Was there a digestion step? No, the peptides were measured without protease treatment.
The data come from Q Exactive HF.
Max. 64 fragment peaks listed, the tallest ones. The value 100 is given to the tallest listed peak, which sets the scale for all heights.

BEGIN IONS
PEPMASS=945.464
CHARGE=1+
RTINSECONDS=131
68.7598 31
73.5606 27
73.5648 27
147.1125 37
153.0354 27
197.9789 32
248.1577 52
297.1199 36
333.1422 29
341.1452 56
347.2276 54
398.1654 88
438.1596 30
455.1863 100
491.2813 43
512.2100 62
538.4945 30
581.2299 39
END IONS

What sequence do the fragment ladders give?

The precursor is at m/z 945.464, its charge is 1+, and its neutral mass is 944.457 Da.

y series, read from the C-terminus, beginning at water plus a proton (19.018):
y1 147.1125: +128.0947 = K
y2 248.1577: +101.0452 = T
y3 347.2276: +99.0699 = V
y5 491.2813: +144.0537 = a gap (could be G + S, in either order)
From the last y ion to the whole peptide (MH+): 454.18 = residues not identified by this step

b ladder (N-terminus first), start = proton (1.007):
b 341.1452: +340.1379 = residues not identified by this step
b 398.1654: +57.0202 = G
b 455.1863: +57.0209 = G
b 512.2100: +57.0237 = G

Given the precursor mass, the b ion at 512.2100 and the y ion at 347.2276 break bonds that are 87.03 apart: S

Combined: {340.1379}GGGSVTK. These steps give only the mass of each gap.

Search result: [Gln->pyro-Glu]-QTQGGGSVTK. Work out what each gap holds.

- [Gln->pyro-Glu]-QTQ: calculated 340.138, observed 340.1379
Whole peptide: calculated 944.456 Da, measured 944.457.

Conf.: 99%
Peaks accounted for:
147.1125	y1
248.1577	y2
341.1452	b3
347.2276	y3
398.1654	b4
438.1596	b5-NH3
455.1863	b5
491.2813	y5
512.2100	b6
581.2299	b7-H2O